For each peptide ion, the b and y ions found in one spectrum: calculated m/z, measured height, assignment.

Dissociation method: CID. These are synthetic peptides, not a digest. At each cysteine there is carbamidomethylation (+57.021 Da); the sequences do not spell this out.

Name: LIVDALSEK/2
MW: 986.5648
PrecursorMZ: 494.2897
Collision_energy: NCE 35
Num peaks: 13
227.175 27 b2
326.244 4 b3
363.187 5 y3
381.206 2 y7++
441.271 1 b4
476.271 7 y4
512.308 1 b5
547.309 3 y5
625.392 3 b6
662.336 13 y6
761.404 100 y7
841.467 2 b8
874.488 1 y8

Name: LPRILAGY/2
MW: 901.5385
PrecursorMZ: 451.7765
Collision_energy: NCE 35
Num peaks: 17
182.081 63 y1
211.144 9 b2
239.103 66 y2
310.140 26 y3
332.729 3 b6++
346.708 2 y6++
361.240 15 b7++
367.245 11 b3
395.235 38 y7++
423.224 14 y4
480.329 9 b4
536.308 4 y5
593.413 65 b5
664.450 100 b6
692.409 10 y6
721.472 67 b7
789.462 19 y7

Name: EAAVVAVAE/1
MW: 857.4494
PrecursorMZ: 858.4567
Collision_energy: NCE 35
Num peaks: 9
318.166 2 y3
371.193 6 b4
389.203 2 y4
470.261 11 b5
488.271 5 y5
541.298 69 b6
587.340 2 y6
640.366 100 b7
711.404 78 b8

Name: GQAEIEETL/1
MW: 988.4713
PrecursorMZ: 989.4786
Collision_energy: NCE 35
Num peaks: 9
386.167 3 b4
491.235 2 y4
499.251 15 b5
604.319 7 y5
628.294 19 b6
733.361 3 y6
757.336 51 b7
804.399 8 y7
858.384 100 b8